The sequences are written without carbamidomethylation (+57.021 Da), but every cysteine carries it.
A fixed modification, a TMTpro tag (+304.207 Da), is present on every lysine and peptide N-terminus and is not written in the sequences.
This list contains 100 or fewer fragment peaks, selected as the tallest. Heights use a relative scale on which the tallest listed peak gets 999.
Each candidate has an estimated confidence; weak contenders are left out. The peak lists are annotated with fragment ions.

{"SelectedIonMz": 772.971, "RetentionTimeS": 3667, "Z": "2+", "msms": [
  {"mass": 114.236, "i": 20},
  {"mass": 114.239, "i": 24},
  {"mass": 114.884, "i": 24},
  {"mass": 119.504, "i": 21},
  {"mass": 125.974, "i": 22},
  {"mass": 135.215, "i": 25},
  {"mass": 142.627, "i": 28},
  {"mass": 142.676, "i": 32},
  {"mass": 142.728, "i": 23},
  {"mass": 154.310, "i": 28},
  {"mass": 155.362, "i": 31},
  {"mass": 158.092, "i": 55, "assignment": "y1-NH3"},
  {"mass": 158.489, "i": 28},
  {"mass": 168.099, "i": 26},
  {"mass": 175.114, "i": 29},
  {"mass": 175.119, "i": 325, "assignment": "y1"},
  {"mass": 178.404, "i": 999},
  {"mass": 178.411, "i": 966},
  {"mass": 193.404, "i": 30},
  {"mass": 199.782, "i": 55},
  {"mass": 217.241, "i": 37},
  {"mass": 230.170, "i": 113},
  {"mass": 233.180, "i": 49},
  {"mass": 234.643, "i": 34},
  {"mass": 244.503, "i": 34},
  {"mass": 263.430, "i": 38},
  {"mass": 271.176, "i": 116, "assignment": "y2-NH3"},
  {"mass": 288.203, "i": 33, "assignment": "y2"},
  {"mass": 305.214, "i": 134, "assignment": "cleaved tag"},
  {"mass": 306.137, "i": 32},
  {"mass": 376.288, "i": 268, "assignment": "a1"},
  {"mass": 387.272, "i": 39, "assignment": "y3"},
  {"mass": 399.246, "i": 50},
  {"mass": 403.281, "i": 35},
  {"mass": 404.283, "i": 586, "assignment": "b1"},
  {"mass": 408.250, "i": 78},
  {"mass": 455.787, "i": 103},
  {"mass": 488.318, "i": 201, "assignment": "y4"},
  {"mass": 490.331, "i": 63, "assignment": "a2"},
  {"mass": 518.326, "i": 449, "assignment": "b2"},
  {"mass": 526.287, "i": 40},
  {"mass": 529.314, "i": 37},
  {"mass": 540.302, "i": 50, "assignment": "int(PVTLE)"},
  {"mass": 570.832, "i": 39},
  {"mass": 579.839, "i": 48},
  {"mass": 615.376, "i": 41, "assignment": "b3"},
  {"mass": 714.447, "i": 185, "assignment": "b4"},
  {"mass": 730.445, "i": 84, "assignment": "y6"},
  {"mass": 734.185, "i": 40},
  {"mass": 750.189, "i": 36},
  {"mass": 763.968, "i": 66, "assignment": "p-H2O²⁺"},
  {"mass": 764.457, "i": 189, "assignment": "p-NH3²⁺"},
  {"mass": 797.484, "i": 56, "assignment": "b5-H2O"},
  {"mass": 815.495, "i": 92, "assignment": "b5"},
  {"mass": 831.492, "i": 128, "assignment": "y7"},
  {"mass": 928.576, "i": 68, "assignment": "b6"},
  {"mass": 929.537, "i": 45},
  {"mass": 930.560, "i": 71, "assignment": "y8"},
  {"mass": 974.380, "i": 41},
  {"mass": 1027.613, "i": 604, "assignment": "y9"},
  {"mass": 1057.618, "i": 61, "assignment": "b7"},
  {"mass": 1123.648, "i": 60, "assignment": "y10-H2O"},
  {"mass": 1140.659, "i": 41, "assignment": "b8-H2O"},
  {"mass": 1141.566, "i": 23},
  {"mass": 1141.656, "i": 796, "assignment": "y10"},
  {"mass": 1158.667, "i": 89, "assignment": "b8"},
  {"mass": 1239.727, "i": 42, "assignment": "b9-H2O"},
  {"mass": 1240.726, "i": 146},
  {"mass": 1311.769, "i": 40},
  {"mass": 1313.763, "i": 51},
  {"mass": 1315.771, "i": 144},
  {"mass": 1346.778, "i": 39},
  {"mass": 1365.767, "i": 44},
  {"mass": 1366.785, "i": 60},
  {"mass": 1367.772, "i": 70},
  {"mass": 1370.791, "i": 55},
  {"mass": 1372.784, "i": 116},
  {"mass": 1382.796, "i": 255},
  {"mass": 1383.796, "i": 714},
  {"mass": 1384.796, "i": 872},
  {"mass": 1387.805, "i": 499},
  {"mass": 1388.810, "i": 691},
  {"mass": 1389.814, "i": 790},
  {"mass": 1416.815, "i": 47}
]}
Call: VNPVTLETVLR
Conf.: confident
Chemical formula: C63[13C]7H122N16[15N]2O20
Explained intensity: 38%
Bonds covered: 10 of 10
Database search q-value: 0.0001
Protein's organism: Homo sapiens
Residues whose order the peaks leave open: none

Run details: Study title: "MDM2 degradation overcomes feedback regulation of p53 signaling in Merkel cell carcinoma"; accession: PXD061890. Biological source: Homo sapiens. The digesting enzyme was trypsin. Precursors were fragmented using HCD; instrument: Orbitrap Fusion Lumos.